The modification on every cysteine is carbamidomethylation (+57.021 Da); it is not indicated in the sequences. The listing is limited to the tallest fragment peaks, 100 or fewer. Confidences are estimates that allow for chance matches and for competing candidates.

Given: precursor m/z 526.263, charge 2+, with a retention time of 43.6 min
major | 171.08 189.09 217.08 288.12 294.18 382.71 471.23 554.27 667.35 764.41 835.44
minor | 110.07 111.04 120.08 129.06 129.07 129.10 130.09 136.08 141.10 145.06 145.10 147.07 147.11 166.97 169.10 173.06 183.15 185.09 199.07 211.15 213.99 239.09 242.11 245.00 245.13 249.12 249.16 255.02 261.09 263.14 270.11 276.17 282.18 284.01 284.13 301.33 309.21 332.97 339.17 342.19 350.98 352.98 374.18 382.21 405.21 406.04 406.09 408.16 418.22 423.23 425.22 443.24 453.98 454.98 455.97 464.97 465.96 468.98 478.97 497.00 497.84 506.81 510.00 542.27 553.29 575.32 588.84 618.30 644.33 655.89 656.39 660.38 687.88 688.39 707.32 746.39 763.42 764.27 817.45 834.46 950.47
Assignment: TDAPLMQ[Deamidated]FK [0.99]
Organism: Homo sapiens
Residues whose order the peaks leave open: none
Labelled peaks:
mz,ion
120.08,imm. F
129.10,y1-H2O+
130.09,y1-NH3+
141.10,int. AP-CO
147.11,y1+
169.10,int. AP
183.15,int. PL-CO
189.09,a2+
199.07,b2-H2O+
211.15,int. PL
217.08,b2+
245.13,int. LM
261.09,int. MQ[Deamidated]
270.11,b3-H2O+
276.17,y2-H2O+
282.18,int. APL
284.13,int. DAP
288.12,b3+
294.18,y2+
342.19,int. PLM
374.18,int. LMQ[Deamidated]
382.71,y6++
405.21,y3-H2O+
408.16,int. MQ[Deamidated]F
418.22,y7++
423.23,y3+
471.23,int. PLMQ[Deamidated]
554.27,y4+
618.30,int. PLMQ[Deamidated]F
667.35,y5+
764.41,y6+
835.44,y7+
950.47,y8+

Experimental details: Sampled organism(s): Homo sapiens. The enzyme used for digestion was trypsin. Fragmentation: HCD.